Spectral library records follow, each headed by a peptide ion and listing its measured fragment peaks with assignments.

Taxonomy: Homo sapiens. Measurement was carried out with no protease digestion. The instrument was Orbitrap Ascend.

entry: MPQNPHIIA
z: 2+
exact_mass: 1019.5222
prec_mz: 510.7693
masses: [129.1022, 136.0758, 165.0547, 171.1133, 171.1495, 181.0974, 182.0813, 199.1810, 201.1061, 203.1389, 226.1188, 226.1553, 227.1758, 235.1190, 273.6440, 281.1504, 287.6401, 295.1653, 349.6776, 355.7178, 356.2161, 370.2170, 395.7050, 405.2516, 419.7515, 452.2468, 453.2820, 460.1928, 471.2032, 524.3648, 550.3348, 573.2805, 574.2744, 595.2483, 613.2573, 627.2628, 639.3500, 664.3799, 677.3193, 687.3551, 688.2910, 698.3500, 705.3135, 705.4384, 708.3305, 726.3427, 738.4218, 739.4251, 775.4139, 790.4055, 792.4382, 800.4423, 810.4969, 818.3981, 821.4177, 838.4910, 839.4233, 889.4905, 921.5647, 922.5196, 931.4792, 1020.5286, 1020.6313, 1243.6857]
heights: [0.082, 0.224, 0.243, 0.062, 0.056, 0.044, 0.427, 0.069, 0.060, 0.141, 0.046, 0.053, 0.039, 0.075, 0.044, 0.059, 0.073, 0.125, 0.060, 0.051, 0.069, 0.066, 0.046, 0.085, 0.062, 0.049, 0.038, 0.037, 0.061, 0.059, 0.095, 0.053, 0.141, 0.104, 0.099, 0.058, 0.048, 0.043, 0.354, 0.518, 0.036, 0.048, 1.000, 0.077, 0.273, 0.431, 0.061, 0.214, 0.038, 0.063, 0.120, 0.248, 0.187, 0.684, 0.088, 0.127, 0.247, 0.724, 0.132, 0.052, 0.152, 0.229, 0.847, 0.038]
annotation: [null, null, null, null, null, null, null, null, "a2", "y2", null, null, null, null, null, null, null, null, null, null, null, null, null, null, null, null, "y4", null, "b4", null, "y5", null, "int(PQNPH)", null, null, null, null, "y6", "a6", "int(PQNPHI)", "b6-NH3", null, "b6", null, null, null, null, null, "y7-NH3", "a7", "y7", null, null, "b7", null, null, null, "y8", null, null, "b8", "precursor", null, null]
Confidence: very high, 99%